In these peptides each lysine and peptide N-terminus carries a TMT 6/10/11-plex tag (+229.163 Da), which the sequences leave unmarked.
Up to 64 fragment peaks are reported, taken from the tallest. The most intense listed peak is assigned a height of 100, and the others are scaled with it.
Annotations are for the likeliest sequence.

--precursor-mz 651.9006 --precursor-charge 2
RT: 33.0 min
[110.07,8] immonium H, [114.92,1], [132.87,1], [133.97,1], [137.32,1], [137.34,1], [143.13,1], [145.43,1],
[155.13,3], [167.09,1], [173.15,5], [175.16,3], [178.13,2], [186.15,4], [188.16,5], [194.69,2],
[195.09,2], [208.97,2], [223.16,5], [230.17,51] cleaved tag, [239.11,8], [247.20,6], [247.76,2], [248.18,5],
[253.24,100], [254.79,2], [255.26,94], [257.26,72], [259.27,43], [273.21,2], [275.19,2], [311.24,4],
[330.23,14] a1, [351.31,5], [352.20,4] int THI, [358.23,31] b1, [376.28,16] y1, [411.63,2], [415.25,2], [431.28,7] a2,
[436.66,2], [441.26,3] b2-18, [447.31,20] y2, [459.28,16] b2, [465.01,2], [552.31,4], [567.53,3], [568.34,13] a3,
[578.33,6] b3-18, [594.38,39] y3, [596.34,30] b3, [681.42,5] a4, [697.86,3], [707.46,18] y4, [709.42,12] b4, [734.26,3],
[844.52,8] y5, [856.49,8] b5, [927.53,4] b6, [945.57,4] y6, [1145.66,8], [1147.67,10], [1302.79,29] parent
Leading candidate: QTHIFAK
How sure: 99%
Matched intensity: 45%
Cleavages seen: 6 of 6
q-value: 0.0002
Organism: Pisum sativum
Precursor neutral mass: 1301.787 Da

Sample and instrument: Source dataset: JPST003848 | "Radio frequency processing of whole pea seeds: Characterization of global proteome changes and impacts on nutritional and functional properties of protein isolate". The sample under study is from Lathyrus oleraceus subsp. oleraceus. Experimental condition: material: seed protein isolate. Proteolytic enzyme: trypsin. Instrument = Q Exactive.